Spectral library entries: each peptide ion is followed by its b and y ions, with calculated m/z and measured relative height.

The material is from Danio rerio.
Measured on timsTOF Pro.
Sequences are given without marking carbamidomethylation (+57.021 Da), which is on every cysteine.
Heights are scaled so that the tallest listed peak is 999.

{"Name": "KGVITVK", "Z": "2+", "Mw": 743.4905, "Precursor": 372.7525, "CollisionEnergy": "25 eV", "data": [[246.181, 488, "y2"], [285.192, 156, "b3"], [347.229, 554, "y3"], [398.276, 385, "b4"], [460.313, 728, "y4"], [499.324, 734, "b5"], [559.381, 373, "y5"], [598.392, 223, "b6"], [616.403, 999, "y6"]]}

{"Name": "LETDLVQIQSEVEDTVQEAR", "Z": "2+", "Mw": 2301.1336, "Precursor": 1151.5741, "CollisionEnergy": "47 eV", "data": [[344.182, 475, "b3"], [375.199, 753, "y3"], [459.209, 622, "b4"], [503.257, 999, "y4"], [572.293, 491, "b5"], [602.326, 557, "y5"], [671.361, 639, "b6"], [799.420, 639, "b7"], [818.400, 622, "y7"], [912.504, 688, "b8"], [1040.562, 688, "b9"], [1046.511, 868, "y9"], [1127.594, 491, "b10"], [1175.554, 164, "y10"], [1262.586, 426, "y11"], [1390.645, 475, "y12"]]}

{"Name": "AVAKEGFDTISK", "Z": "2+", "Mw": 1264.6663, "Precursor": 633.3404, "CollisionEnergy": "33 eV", "data": [[234.145, 629, "y2"], [242.150, 141, "b3"], [347.229, 436, "y3"], [370.245, 128, "b4"], [448.277, 862, "y4"], [499.287, 533, "b5"], [556.309, 216, "b6"], [563.304, 255, "y5"], [703.377, 216, "b7"], [710.372, 128, "y6"], [767.393, 999, "y7"], [818.404, 180, "b8"], [896.436, 590, "y8"], [919.452, 352, "b9"], [1024.531, 163, "y9"], [1032.536, 167, "b10"], [1095.568, 383, "y10"], [1119.568, 92, "b11"]]}

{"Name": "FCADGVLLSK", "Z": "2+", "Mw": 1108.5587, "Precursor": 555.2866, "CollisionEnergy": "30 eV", "data": [[234.145, 895, "y2"], [308.106, 992, "b2"], [347.229, 895, "y3"], [379.143, 298, "b3"], [460.313, 999, "y4"], [494.170, 76, "b4"], [551.192, 347, "b5"], [559.381, 236, "y5"], [616.403, 375, "y6"], [650.260, 354, "b6"], [731.430, 895, "y7"], [763.344, 62, "b7"], [802.467, 284, "y8"], [876.428, 187, "b8"], [962.498, 375, "y9"]]}